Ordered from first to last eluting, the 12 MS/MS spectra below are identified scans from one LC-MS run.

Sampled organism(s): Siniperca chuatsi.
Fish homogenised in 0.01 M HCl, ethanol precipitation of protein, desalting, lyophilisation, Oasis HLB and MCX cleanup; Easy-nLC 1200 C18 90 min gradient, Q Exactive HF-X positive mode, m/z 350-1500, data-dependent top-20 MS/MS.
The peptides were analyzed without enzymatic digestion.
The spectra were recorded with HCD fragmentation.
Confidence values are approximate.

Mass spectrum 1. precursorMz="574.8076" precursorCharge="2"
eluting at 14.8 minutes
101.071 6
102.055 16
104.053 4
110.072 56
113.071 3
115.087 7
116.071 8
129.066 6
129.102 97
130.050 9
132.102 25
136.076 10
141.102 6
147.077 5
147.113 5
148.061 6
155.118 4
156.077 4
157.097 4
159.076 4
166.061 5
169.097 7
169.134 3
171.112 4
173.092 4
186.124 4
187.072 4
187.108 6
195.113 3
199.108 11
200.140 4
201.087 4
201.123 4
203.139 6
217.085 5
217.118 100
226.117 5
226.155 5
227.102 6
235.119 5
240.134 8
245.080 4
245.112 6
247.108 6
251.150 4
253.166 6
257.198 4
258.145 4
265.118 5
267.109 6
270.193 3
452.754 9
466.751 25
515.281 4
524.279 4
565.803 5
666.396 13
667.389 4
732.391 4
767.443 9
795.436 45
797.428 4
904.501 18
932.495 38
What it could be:
1) LRVAPEEHPT (almost certain, 98%)
Share of listed intensity explained: 53%; Protein: Skeletal muscle alpha-actin (Q6TKP3); Location: 96-105
Annotation:
217.12,y2
270.19,b2
666.40,b6
795.44,b7
932.50,b8
466.75,b8^2+
515.28,b9^2+
102.06,y1-H2O
199.11,y2-H2O
253.17,b2-NH3
767.44,a7
904.50,a8
565.80,precursor-H2O^2+
141.10,internal AP-CO
169.10,internal AP
171.11,internal VA
227.10,internal PE
235.12,internal HP
267.11,internal EH
110.07,Imm-H

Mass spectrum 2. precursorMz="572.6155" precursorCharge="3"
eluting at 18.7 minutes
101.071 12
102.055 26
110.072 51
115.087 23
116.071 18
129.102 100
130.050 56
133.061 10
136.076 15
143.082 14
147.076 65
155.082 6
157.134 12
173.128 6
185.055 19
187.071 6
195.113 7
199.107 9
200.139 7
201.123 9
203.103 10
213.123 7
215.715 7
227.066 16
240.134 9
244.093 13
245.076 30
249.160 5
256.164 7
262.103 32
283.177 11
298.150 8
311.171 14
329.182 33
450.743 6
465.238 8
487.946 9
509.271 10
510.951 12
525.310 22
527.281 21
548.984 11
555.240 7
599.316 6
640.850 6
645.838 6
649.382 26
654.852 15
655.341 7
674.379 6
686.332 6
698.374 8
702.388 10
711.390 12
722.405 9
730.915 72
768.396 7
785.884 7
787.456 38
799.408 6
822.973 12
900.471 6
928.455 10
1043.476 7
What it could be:
1) KAEPTPGKMQGSLEDQ (highly likely, 90%)
Share of listed intensity explained: 31%
Annotation:
147.08,y1
262.10,y2
200.14,b2
329.18,b3
527.28,b5
130.05,y1-NH3
244.09,y2-H2O
245.08,y2-NH3
311.17,b3-H2O
509.27,b5-H2O
283.18,internal PGK
101.07,Imm-Q
102.06,Imm-E

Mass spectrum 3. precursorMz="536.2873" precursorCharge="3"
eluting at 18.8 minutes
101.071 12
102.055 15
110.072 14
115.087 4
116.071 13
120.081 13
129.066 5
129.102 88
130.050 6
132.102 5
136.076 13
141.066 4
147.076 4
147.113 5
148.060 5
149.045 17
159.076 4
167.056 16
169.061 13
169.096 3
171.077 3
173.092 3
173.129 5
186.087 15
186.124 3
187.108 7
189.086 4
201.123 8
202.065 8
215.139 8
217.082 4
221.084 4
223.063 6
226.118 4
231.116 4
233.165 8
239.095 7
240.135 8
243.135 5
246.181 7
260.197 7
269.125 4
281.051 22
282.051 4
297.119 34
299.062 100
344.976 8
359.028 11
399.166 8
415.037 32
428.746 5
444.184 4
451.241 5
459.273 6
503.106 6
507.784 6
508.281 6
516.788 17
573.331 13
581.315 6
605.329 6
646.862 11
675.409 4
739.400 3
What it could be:
1) EGQFIDNKKASEKL (almost certain, 99%)
Share of listed intensity explained: 24%; Protein: Slow skeletal muscle myosin heavy chain (F6KPD8); Location: 734-747
Annotation:
132.10,y1
260.20,y2
675.41,y6
459.27,y8^2+
516.79,y9^2+
573.33,y10^2+
646.86,y11^2+
739.40,y13^2+
507.78,y9-H2O^2+
508.28,y9-NH3^2+
169.06,b2-H2O
297.12,b3-H2O
444.18,b4-H2O
102.06,a1
159.08,a2
101.07,Imm-Q
120.08,Imm-F

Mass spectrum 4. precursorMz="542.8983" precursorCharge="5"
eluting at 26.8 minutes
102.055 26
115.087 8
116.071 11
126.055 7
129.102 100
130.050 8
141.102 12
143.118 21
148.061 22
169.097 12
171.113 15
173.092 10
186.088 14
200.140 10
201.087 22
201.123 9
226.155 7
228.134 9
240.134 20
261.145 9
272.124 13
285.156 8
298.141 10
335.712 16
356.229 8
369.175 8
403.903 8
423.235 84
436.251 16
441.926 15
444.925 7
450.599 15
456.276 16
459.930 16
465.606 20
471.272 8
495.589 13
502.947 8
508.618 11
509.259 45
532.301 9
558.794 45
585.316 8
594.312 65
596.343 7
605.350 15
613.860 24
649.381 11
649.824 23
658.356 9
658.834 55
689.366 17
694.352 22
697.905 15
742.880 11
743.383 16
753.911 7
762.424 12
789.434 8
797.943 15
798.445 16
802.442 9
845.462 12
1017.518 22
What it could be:
1) KQVKKEVKEEPAEAVGDWRKNIE (highly likely, 90%)
Share of listed intensity explained: 71%; Protein: Troponin I (B9VJM2); Location: 137-159
Annotation:
148.06,y1
261.15,y2
845.46,y6
423.24,y6^2+
1017.52,y8
509.26,y8^2+
558.79,y9^2+
594.31,y10^2+
658.83,y11^2+
694.35,y12^2+
742.88,y13^2+
495.59,y13^3+
356.23,b3
613.86,b10^2+
441.93,b11^3+
697.91,b12^2+
465.61,b12^3+
762.42,b13^2+
508.62,b13^3+
797.94,b14^2+
532.30,b14^3+
130.05,y1-H2O
649.82,y11-H2O^2+
240.13,b2-NH3
605.35,b10-NH3^2+
753.91,b13-NH3^2+
789.43,b14-NH3^2+
141.10,internal PA-CO
143.12,internal AV-CO
169.10,internal PA
171.11,internal AV
173.09,internal AE-CO
200.14,internal QV-CO
201.09,internal AE
228.13,internal QV
272.12,internal AEA
298.14,internal EPA
369.18,internal PAEA
102.06,Imm-E
743.38,y13^2+ 13C
798.45,b14^2+ 13C

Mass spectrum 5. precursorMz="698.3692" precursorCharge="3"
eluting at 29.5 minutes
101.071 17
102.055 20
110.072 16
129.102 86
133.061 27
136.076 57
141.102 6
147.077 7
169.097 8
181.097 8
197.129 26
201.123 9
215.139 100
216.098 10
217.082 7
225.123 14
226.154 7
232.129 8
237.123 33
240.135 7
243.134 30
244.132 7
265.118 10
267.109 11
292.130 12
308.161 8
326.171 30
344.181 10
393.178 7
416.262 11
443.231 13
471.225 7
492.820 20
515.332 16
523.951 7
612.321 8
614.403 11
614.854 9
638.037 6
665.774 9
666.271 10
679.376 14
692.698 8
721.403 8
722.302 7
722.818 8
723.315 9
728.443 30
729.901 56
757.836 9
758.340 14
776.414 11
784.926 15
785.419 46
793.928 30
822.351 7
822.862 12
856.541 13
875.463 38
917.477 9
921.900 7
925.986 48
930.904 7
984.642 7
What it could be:
1) ELTYQTEEDKKNVVRLQ (almost certain, 99%)
Share of listed intensity explained: 65%
Annotation:
147.08,y1
416.26,y3
515.33,y4
614.40,y5
728.44,y6
856.54,y7
984.64,y8
492.82,y8^2+
614.85,y10^2+
679.38,y11^2+
729.90,y12^2+
793.93,y13^2+
875.46,y14^2+
925.99,y15^2+
243.13,b2
344.18,b3
917.48,b15^2+
784.93,y13-H2O^2+
785.42,y13-NH3^2+
225.12,b2-H2O
326.17,b3-H2O
102.06,a1
215.14,a2
692.70,precursor-NH3^3+
237.12,internal TY-CO
244.13,internal DK
265.12,internal TY
292.13,internal YQ
393.18,internal TYQ
101.07,Imm-Q
136.08,Imm-Y

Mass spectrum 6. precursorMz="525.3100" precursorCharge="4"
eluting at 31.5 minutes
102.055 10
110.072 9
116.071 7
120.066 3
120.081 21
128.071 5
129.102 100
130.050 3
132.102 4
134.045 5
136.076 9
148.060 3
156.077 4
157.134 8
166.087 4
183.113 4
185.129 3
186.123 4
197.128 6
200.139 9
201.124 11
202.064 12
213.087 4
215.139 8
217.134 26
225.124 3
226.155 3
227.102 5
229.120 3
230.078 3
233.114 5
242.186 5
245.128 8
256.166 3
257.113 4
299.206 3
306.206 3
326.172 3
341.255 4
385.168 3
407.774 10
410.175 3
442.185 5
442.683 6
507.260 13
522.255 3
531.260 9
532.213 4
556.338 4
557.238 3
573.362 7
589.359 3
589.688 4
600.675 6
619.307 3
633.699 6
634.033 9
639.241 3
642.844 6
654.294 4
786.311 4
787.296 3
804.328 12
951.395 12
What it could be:
1) AKVGKADKEIEDLKIKVVD (highly likely, 90%)
Share of listed intensity explained: 18%; Protein: Troponin I (B9VJM2); Location: 80-98
Annotation:
134.05,y1
233.11,y2
573.36,y5
407.77,y7^2+
600.68,y16^3+
633.70,y17^3+
200.14,b2
299.21,b3
642.84,b12^2+
589.69,b16^3+
556.34,y5-NH3
183.11,b2-NH3
102.06,Imm-E
634.03,y17^3+ 13C

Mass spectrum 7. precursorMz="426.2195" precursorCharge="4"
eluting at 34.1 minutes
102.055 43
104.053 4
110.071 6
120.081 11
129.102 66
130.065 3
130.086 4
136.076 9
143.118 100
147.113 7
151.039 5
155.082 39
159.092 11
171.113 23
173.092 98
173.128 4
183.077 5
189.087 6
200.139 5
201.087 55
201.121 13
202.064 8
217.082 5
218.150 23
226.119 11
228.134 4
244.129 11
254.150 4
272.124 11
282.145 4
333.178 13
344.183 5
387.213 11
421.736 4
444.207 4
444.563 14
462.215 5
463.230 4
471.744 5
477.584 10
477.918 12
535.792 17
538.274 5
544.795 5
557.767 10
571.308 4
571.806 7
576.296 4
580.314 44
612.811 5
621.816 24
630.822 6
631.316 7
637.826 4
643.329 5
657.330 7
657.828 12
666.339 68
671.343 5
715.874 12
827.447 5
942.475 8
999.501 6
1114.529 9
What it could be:
1) AEAVGDWRKNIEDKA (almost certain, 99%)
Share of listed intensity explained: 66%; Protein: Troponin I (B9VJM2); Location: 148-162
Annotation:
218.15,y2
333.18,y3
462.22,y4
580.31,y9^2+
387.21,y9^3+
637.83,y10^2+
666.34,y11^2+
444.56,y11^3+
715.87,y12^2+
477.58,y12^3+
201.09,b2
272.12,b3
538.27,b14^3+
200.14,y2-H2O
201.12,y2-NH3
444.21,y4-H2O
571.31,y9-H2O^2+
571.81,y9-NH3^2+
657.33,y11-H2O^2+
657.83,y11-NH3^2+
183.08,b2-H2O
173.09,a2
244.13,a3
143.12,internal AV-CO
171.11,internal AV
228.13,internal NI
102.06,Imm-E
159.09,Imm-W
477.92,y12^3+ 13C

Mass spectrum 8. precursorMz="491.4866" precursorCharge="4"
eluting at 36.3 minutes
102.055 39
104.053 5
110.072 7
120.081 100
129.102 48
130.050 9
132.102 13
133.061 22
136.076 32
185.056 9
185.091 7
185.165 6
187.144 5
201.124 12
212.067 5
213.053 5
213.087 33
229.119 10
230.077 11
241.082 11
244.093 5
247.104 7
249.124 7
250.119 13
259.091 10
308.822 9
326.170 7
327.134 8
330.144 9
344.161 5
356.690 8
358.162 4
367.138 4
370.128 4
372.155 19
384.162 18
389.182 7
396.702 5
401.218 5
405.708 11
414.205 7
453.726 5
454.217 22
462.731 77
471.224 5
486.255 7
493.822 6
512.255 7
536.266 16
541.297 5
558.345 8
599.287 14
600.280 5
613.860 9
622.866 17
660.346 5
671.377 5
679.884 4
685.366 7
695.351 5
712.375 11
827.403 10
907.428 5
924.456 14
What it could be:
1) NYKVEEEFPDLSKHNN (almost certain, 99%)
Share of listed intensity explained: 69%; Protein: creatine kinase (C7ASM1); Location: 13-28
Annotation:
133.06,y1
247.10,y2
384.16,y3
512.26,y4
599.29,y5
712.38,y6
356.69,y6^2+
827.40,y7
414.21,y7^2+
924.46,y8
462.73,y8^2+
308.82,y8^3+
536.27,y9^2+
230.08,y2-NH3
367.14,y3-NH3
695.35,y6-NH3
907.43,y8-NH3
453.73,y8-H2O^2+
454.22,y8-NH3^2+
389.18,b3-NH3
250.12,a2
185.09,internal PD-CO
201.12,internal LS
213.09,internal PD
229.12,internal VE
241.08,internal EE-H2O
259.09,internal EE
326.17,internal PDL
358.16,internal VEE
486.26,internal KVEE
541.30,internal PDLSK
102.06,Imm-E
110.07,Imm-H
120.08,Imm-F
136.08,Imm-Y

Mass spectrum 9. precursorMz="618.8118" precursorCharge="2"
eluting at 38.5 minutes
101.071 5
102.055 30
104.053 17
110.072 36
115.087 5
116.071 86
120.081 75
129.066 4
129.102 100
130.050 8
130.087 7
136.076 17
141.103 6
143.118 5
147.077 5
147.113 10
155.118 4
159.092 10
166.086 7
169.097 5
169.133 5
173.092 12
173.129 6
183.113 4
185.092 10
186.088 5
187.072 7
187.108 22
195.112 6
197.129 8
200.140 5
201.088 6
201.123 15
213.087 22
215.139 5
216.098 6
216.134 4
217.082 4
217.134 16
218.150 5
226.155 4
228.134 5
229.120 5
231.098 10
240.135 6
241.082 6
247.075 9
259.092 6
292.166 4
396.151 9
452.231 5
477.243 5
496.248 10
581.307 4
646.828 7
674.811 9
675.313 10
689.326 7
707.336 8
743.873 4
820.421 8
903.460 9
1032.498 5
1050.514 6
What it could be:
1) EEHPTLLTEAP (almost certain, 99%)
Share of listed intensity explained: 33%; Protein: Skeletal muscle alpha-actin (Q6TKP3); Location: 101-111
Annotation:
116.07,y1
187.11,y2
259.09,b2
396.15,b3
707.34,b6
820.42,b7
1050.51,b9
169.10,y2-H2O
241.08,b2-H2O
689.33,b6-H2O
903.46,b8-H2O
452.23,b8-H2O^2+
1032.50,b9-H2O
102.06,a1
231.10,a2
110.07,Imm-H

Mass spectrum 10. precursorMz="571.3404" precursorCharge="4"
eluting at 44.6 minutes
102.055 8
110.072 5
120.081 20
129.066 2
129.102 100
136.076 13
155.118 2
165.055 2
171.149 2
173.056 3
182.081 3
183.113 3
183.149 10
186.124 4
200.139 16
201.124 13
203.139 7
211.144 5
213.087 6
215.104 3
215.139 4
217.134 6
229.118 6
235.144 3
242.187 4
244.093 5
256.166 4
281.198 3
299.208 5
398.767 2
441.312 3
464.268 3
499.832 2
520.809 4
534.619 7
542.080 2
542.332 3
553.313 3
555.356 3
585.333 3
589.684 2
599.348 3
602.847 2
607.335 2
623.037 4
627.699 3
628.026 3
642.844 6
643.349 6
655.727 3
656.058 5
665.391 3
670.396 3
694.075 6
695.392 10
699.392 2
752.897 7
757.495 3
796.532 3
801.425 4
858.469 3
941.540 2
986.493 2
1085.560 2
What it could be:
1) AKVGKADKEIEDLKIKVVDLA (almost certain, 99%)
Share of listed intensity explained: 24%; Protein: Troponin I (B9VJM2); Location: 80-100
Annotation:
203.14,y2
757.50,y7
499.83,y9^2+
200.14,b2
299.21,b3
555.36,b6
670.40,b7
464.27,b9^2+
520.81,b10^2+
585.33,b11^2+
642.84,b12^2+
699.39,b13^2+
589.68,b16^3+
655.73,b18^3+
694.08,b19^3+
183.11,b2-NH3
281.20,b3-H2O
102.06,Imm-E
643.35,b12^2+ 13C
656.06,b18^3+ 13C

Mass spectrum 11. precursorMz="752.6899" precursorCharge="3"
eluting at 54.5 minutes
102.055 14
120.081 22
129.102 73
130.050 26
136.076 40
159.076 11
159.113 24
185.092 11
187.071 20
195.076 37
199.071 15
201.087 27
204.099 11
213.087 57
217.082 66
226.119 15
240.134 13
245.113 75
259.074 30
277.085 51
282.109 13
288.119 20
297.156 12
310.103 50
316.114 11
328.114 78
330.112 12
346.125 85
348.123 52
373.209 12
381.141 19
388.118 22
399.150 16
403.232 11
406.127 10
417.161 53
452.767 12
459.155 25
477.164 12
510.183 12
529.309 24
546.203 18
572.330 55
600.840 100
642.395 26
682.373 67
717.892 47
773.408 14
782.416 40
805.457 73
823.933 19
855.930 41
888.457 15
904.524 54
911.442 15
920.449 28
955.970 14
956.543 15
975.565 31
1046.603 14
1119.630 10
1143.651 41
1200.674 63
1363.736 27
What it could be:
1) (+42.01)-STDAEM(+15.99)EAYGPAAVYLRKPE (almost certain, 99%)
Share of listed intensity explained: 84%
Annotation:
245.11,y2
373.21,y3
529.31,y4
642.40,y5
805.46,y6
403.23,y6^2+
904.52,y7
452.77,y7^2+
975.57,y8
1046.60,y9
1143.65,y10
572.33,y10^2+
1200.67,y11
600.84,y11^2+
1363.74,y12
682.37,y12^2+
717.89,y13^2+
782.42,y14^2+
855.93,y15^2+
920.45,y16^2+
955.97,y17^2+
130.05,b1
346.13,b3
417.16,b4
546.20,b5
773.41,y14-H2O^2+
823.93,y15-CH4SO^2+
888.46,y16-CH4SO^2+
911.44,y16-H2O^2+
213.09,b2-H2O
328.11,b3-H2O
399.15,b4-H2O
102.06,a1
159.08,internal DA-CO
187.07,internal DA
199.07,internal TD-H2O
201.09,internal AE
217.08,internal TD
226.12,internal GPA
240.13,internal PAA
259.07,internal EM(+15.99)-H2O
277.09,internal EM(+15.99)
288.12,internal TDA
297.16,internal GPAA
316.11,internal DAE
330.11,internal AEM(+15.99)-H2O
348.12,internal AEM(+15.99)
388.12,internal EM(+15.99)E-H2O
406.13,internal EM(+15.99)E
477.16,internal AEM(+15.99)E
136.08,Imm-Y

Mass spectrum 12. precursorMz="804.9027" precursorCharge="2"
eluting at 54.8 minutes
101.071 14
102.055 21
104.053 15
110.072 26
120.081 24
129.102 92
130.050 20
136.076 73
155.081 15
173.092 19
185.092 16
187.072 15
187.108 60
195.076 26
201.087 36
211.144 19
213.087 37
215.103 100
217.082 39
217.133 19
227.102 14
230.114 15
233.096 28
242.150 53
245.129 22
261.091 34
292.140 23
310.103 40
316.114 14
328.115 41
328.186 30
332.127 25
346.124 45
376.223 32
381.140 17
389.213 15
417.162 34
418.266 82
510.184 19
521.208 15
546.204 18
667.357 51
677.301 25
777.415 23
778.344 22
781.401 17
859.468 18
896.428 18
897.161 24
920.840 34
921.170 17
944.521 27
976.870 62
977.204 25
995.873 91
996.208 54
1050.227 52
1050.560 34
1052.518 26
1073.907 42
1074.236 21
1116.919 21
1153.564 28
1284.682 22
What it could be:
1) DVIQTGVDNPGHPFI (almost certain, 99%)
Share of listed intensity explained: 22%; Protein: creatine kinase (C7ASM1); Location: 55-69
Annotation:
376.22,y3
667.36,y6
781.40,y7
896.43,y8
1052.52,y10
1153.56,y11
215.10,b2
328.19,b3
187.11,a2
292.14,internal PGH
101.07,Imm-Q
110.07,Imm-H
120.08,Imm-F